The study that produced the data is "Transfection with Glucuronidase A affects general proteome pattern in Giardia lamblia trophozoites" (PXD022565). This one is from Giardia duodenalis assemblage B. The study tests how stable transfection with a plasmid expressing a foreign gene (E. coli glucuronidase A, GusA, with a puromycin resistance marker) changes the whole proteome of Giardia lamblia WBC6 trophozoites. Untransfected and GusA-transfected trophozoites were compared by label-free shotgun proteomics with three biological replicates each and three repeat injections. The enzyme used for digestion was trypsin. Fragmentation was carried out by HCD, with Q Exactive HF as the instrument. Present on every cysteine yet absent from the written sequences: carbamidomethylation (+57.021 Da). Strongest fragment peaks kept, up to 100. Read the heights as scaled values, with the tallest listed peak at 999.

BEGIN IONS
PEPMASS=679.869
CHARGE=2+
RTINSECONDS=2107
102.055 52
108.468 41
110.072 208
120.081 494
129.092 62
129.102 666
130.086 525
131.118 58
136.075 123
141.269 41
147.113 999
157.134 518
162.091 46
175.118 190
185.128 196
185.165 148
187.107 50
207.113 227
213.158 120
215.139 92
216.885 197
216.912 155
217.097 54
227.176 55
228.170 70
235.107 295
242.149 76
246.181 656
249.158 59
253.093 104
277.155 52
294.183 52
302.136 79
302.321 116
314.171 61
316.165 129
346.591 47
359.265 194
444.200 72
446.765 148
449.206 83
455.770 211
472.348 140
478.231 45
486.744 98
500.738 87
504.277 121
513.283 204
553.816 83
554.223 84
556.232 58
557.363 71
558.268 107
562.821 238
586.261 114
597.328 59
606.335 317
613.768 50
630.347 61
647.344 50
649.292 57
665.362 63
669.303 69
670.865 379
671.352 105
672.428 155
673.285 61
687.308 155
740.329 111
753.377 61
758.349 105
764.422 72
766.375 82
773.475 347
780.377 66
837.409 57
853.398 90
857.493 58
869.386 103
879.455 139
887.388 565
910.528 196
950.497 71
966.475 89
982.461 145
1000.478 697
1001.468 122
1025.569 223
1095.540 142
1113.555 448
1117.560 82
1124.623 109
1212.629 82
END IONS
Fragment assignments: y(1) at 147.113 | y(2) at 246.181 | y(3) at 359.265 | y(4) at 472.348 | y(6) at 672.428 | y(7) at 773.475 | y(8) at 910.528 | y(8)++ at 455.770 | y(9) at 1025.569 | y(9)++ at 513.283 | y(10) at 1124.623 | y(10)++ at 562.821 | y(11)++ at 606.335 | b(2) at 235.107 | b(4) at 449.206 | b(5) at 586.261 | b(6) at 687.308 | b(7) at 758.349 | b(8) at 887.388 | b(8)++ at 444.200 | b(9) at 1000.478 | b(9)++ at 500.738 | b(10) at 1113.555 | b(11) at 1212.629 | y(1)-H2O at 129.102 | y(1)-NH3 at 130.086 | y(2)-H2O at 228.170 | y(8)-H2O++ at 446.765 | y(9)-H2O++ at 504.277 | y(10)-H2O++ at 553.816 | y(11)-H2O++ at 597.328 | b(2)-H2O at 217.097 | b(3)-H2O at 316.165 | b(6)-H2O at 669.303 | b(7)-H2O at 740.329 | b(8)-H2O at 869.386 | b(9)-H2O at 982.461 | b(10)-H2O at 1095.540 | a(2) at 207.113 | a(5) at 558.268 | precursor-H2O++ at 670.865 | precursor-NH3++ at 671.352 | LV-CO internal at 185.165 | SV internal at 187.107 | LV internal at 213.158 | IL internal at 227.176 | DH internal at 253.093 | SVD internal at 302.136 | AEI internal at 314.171 | immonium E at 102.055 | immonium H at 110.072 | immonium F at 120.081
Candidate: FSVDHTAEILVK (confidence 0.99)
Modifications: none
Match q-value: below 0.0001
Protein: Uncharacterized protein (QR46_2268, A0A132NUH9)
Residues: 38-49
Neutral mass: 1357.723 Da
Order not shown by the fragments: none